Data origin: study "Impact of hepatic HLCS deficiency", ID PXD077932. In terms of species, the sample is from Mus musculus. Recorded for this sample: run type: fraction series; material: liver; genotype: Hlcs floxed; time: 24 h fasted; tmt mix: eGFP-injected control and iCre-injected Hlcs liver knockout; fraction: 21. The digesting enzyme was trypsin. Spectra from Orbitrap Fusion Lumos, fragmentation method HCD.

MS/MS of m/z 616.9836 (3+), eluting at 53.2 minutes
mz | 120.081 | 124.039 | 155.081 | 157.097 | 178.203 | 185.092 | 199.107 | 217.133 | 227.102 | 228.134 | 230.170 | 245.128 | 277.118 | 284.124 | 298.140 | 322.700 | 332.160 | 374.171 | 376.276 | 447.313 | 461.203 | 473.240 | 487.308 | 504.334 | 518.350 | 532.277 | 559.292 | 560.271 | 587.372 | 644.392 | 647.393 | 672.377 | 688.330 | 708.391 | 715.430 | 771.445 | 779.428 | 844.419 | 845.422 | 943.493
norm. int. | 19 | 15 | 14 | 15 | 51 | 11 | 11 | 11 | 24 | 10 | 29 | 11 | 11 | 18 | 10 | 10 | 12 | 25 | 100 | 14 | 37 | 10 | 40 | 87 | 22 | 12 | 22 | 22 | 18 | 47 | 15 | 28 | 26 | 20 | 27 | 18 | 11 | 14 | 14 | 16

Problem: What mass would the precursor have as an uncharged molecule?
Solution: The calculation (m/z − 1.00728) × 3 returns 1847.929 Da.

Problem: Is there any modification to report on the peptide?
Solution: Yes. Mods: oxidation on M13 and a TMT 6/10/11-plex tag on K15.

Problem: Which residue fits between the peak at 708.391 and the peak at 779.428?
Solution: That is a gap of 71.037, so it matches alanine (A) (residue mass 71.037).

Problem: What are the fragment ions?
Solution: [(120.08, "imm F"), (155.08, "internal-GP"), (157.10, "a2"), (185.09, "b2"), (199.11, "internal-PE-CO"), (217.13, "internal-PF-CO"), (227.10, "internal-PE"), (228.13, "internal-VQ"), (230.17, "intact tag"), (245.13, "internal-PF"), (277.12, "internal-FE"), (284.12, "internal-GPE"), (298.14, "internal-PEA"), (332.16, "b3"), (374.17, "internal-PFE"), (376.28, "y1"), (461.20, "b4"), (473.24, "internal-PFEV"), (487.31, "y2-NH3"), (504.33, "y2"), (532.28, "a5"), (560.27, "b5"), (587.37, "y3-CH4SO"), (644.39, "y4-CH4SO"), (688.33, "b6"), (708.39, "y4"), (715.43, "y5-CH4SO"), (779.43, "y5"), (844.42, "b8"), (845.42, "b8 isotope")]

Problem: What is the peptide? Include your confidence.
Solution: {"SPFEVQVGPEAGM(+15.99)QK(+229.16)": "99%"}

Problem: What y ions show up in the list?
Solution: y1, y2, y4 and y5.